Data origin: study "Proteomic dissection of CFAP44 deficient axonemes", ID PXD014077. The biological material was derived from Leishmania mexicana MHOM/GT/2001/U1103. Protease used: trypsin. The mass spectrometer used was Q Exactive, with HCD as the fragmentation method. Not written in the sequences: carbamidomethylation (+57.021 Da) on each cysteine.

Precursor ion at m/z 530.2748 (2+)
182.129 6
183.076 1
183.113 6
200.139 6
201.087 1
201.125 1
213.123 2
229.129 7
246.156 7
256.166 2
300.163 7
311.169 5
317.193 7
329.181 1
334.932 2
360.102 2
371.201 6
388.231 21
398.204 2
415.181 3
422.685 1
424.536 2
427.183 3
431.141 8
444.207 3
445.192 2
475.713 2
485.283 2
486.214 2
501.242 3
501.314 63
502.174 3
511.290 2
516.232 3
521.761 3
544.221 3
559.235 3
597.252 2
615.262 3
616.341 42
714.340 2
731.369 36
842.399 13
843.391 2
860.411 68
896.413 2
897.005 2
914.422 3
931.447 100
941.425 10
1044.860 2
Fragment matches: 246.156 = y2 +AR | 317.193 = y3 +A | 388.231 = y4 +A | 501.314 = y5 +I | 616.341 = y6 +D | 731.369 = y7 +D | 860.411 = y8 +E | 931.447 = y9 +A | 200.139 = b2 +KA | 329.181 = b3 +E | 444.207 = b4 +D | 559.235 = b5 +D | 229.129 = y2-NH3 | 300.163 = y3-NH3 | 371.201 = y4-NH3 | 714.340 = y7-NH3 | 842.399 = y8-H2O | 843.391 = y8-NH3 | 914.422 = y9-NH3 | 182.129 = b2-H2O | 183.113 = b2-NH3 | 311.169 = b3-H2O | 427.183 = b4-NH3 | 521.761 = prec-NH3 2+ | 183.076 = int AE-H2O | 201.087 = int AE | 256.166 = int IAA | 360.102 = int EDD | 415.181 = int DDIA | 431.141 = int AEDD
Putative IDs:
  KAEDDIAAAR [high]
Theoretical neutral mass: 1058.5356 Da | Precursor error: -0.6 ppm | Intensity explained: 90% | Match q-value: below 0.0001 | From protein: Radial spokehead-like protein (LMXM_07_0930, E9ALB0) | Protein positions: 134-143 | Measured neutral mass: 1058.535 Da